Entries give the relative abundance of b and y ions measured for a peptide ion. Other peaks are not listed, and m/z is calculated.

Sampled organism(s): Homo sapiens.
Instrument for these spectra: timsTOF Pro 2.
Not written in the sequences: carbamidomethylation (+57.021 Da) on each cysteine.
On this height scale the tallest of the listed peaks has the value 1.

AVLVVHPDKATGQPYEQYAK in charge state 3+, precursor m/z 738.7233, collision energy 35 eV
<pre>
383.27|0.34 b4
449.72|0.82 y7++
482.33|0.74 b5
509.27|0.51 y4
619.39|0.51 b6
638.31|0.60 y5
798.39|0.63 y14++
866.92|0.64 y15++
898.43|0.80 y7
916.45|0.58 y16++
917.48|0.56 b17++
965.99|0.51 y17++
999.01|0.54 b18++
1022.53|1.00 y18++
1026.49|0.08 y8
1072.06|0.36 y19++
1083.51|0.08 y9
1184.56|0.35 y10
1316.73|0.36 b13
1595.77|0.36 y14
</pre>

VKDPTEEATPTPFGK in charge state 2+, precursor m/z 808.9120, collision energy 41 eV
<pre>
228.17|0.41 b2
343.20|0.73 b3
351.20|0.41 y3
448.26|0.72 y4
646.36|0.62 y6
747.40|0.32 y7
818.44|1.00 y8
870.42|0.43 b8
947.48|0.75 y9
971.47|0.61 b9
1068.52|0.45 b10
1169.57|0.40 b11
1177.57|0.43 y11
1274.63|0.50 y12
1389.65|0.43 y13
</pre>

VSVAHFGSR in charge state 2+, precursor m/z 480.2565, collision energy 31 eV
<pre>
286.18|0.53 b3
319.17|0.64 y3
357.21|0.64 b4
466.24|1.00 y4
494.27|0.72 b5
603.30|0.87 y5
674.34|0.99 y6
773.41|0.54 y7
860.44|0.88 y8
</pre>

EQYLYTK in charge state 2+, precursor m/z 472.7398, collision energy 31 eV
<pre>
248.16|0.78 y2
258.11|0.56 b2
411.22|0.77 y3
421.17|0.75 b3
524.31|0.98 y4
687.37|1.00 y5
815.43|0.52 y6
</pre>

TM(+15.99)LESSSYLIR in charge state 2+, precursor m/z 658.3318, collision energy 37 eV
<pre>
249.09|0.48 b2
362.17|0.33 b3
401.29|0.27 y3
491.22|0.30 b4
564.35|0.39 y4
578.25|0.20 b5
651.38|0.25 y5
738.41|0.56 y6
825.45|0.76 y7
954.49|1.00 y8
1067.57|0.56 y9
1141.54|0.27 b10
1214.61|0.27 y10
</pre>

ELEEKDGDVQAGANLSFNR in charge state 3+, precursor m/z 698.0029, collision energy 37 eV
<pre>
375.70|1.00 y6++
436.23|0.57 y3
523.26|0.64 y4
539.28|0.76 y10++
572.26|0.64 b10++
607.78|0.74 b11++
636.35|0.61 y5
646.32|0.40 y12++
671.81|0.44 b13++
674.83|0.18 y13++
750.39|0.67 y6
796.39|0.90 y15++
801.36|0.25 b7
821.43|0.16 y7
878.45|0.63 y8
916.39|0.40 b8
925.44|0.82 y17++
949.48|0.54 y9
959.44|0.26 b18++
981.98|0.64 y18++
1015.46|0.33 b9
1077.54|0.20 y10
</pre>

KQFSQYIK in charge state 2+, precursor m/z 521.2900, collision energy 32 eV
<pre>
257.16|0.31 b2
260.20|0.40 y2
404.23|0.44 b3
423.26|0.35 y3
491.26|0.25 b4
551.32|0.20 y4
619.32|0.40 b5
638.35|0.38 y5
782.38|0.52 b6
785.42|1.00 y6
895.47|0.30 b7
913.48|0.42 y7
</pre>

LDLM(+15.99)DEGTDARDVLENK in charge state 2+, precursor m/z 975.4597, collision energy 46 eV
<pre>
261.16|1.00 y2
342.20|0.39 b3
390.20|0.75 y3
489.24|0.39 b4
503.28|0.07 y4
602.35|0.39 y5
604.26|0.37 b5
717.38|0.19 y6
873.48|0.13 y7
891.38|0.63 b8
944.52|0.22 y8
1006.40|0.81 b9
1077.44|0.27 b10
1217.61|0.38 y11
1346.65|0.21 y12
1348.57|0.48 b12
1447.64|0.05 b13
1461.68|0.13 y13
1560.72|0.25 b14
1689.76|0.35 b15
</pre>

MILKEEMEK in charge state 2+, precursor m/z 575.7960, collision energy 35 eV
<pre>
245.13|1.00 b2
407.20|0.44 y3
536.24|0.39 y4
615.35|0.49 b5
665.28|0.59 y5
744.40|0.43 b6
793.38|0.64 y6
875.44|0.34 b7
906.46|0.93 y7
1004.48|0.35 b8
1019.54|0.53 y8
</pre>

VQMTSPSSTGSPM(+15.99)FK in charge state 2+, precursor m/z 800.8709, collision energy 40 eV
<pre>
441.22|0.32 y3
460.22|0.61 b4
538.27|1.00 y4
783.37|0.74 y7
870.40|0.79 y8
1054.49|0.18 y10
1141.52|0.35 y11
1373.61|0.46 y13
</pre>

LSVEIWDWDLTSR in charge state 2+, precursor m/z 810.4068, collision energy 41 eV
<pre>
363.20|0.27 y3
429.23|0.32 b4
476.28|0.32 y4
542.32|0.33 b5
591.31|0.28 y5
728.40|0.05 b6
777.39|0.37 y6
843.42|0.08 b7
892.42|0.51 y7
1078.50|1.00 y8
1191.58|0.34 y9
1320.62|0.45 y10
1419.69|0.36 y11
1506.72|0.20 y12
</pre>